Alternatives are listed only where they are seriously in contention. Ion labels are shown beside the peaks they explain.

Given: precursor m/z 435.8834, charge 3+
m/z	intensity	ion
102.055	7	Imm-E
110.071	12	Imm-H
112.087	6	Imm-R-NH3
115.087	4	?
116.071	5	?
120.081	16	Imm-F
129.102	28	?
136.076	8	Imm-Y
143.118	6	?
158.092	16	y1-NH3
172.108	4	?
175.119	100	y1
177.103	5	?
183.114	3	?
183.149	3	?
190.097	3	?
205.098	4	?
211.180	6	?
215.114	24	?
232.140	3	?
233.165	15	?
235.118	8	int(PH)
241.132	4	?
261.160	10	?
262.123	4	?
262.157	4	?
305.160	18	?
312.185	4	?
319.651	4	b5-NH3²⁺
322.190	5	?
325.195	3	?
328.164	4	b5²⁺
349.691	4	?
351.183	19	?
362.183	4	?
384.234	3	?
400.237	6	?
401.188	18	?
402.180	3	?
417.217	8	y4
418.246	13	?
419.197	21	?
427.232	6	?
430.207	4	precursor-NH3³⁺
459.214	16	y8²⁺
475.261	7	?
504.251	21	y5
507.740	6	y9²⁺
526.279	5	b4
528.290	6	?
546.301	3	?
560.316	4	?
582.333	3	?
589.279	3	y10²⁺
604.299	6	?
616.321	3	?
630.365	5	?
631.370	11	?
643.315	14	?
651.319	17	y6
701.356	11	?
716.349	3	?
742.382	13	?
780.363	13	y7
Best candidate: KYPHEFSGGQR
Certainty: very high, 99%
Next best: nothing close
Formula: C58H84N18O17
Calculated monoisotopic mass: 1304.6262 Da
Precursor error: +1.7 ppm
Species: Akkermansia muciniphila
Observed mass: 1304.628 Da
Order taken from the database: G8-Q10

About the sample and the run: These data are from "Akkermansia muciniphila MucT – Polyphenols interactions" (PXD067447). Source organism: Akkermansia muciniphila ATCC BAA-835. Conditions of this sample: strain: MucT (ATCC BAA-835); material: cells; medium: basal medium; treatment: vehicle control; time: 21 h. Proteolytic enzyme: trypsin. Spectra were recorded on Orbitrap Exploris 480 using HCD fragmentation.